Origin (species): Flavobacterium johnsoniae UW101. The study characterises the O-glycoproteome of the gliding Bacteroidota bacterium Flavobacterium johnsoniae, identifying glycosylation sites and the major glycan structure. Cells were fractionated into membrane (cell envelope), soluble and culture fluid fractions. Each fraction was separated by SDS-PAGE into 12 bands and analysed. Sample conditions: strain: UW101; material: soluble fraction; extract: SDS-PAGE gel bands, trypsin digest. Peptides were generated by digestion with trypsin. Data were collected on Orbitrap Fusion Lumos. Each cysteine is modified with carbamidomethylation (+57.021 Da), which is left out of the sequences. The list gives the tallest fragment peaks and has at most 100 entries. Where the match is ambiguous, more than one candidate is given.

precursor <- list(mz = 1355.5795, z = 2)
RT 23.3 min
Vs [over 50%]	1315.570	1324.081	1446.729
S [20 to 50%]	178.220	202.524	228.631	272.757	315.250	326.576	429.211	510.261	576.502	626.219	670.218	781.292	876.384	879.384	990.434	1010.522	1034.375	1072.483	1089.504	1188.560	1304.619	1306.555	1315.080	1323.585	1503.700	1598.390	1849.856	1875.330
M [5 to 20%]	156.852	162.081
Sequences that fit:
- CEEHNKYM[Oxidation]VSNNVVNHNDFTSR | 90%
Mods: oxidation on M8
Theoretical neutral mass: 2709.1660 Da
Cleavages seen: 7 of 21
Source protein: Allergen V5/Tpx-1 family protein (Fjoh_4541, A5FB75)
Annotated peaks: 1324.081 p-CH4SO++ isotope, 510.261 y4, 990.434 y8, 1323.585 p-CH4SO++, 670.218 b5, 1503.700 y13, 1089.504 y9, 781.292 b6-NH3, 876.384 y7, 1188.560 y10, 1072.483 y9-NH3